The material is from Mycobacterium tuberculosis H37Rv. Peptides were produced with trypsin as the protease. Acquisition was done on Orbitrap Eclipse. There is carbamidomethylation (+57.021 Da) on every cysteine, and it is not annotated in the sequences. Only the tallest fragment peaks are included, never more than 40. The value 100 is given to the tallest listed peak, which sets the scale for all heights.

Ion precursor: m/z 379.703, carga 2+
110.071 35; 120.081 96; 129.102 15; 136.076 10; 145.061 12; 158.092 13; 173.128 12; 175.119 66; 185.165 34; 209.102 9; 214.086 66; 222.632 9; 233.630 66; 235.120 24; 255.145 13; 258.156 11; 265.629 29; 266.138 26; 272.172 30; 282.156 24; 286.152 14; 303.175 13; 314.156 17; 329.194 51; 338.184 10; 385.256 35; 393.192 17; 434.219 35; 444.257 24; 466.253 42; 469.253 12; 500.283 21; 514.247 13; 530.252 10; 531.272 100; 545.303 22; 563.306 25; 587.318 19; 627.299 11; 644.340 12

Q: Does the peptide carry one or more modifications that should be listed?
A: No, nothing to report.

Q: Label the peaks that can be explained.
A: 175.119: y1+; 303.175: y2+; 434.219: y3+; 531.272: y4+; 266.138: y4++; 158.092: y1-NH3+; 286.152: y2-NH3+; 514.247: y4-NH3+

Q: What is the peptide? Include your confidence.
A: AGVPMQR, confident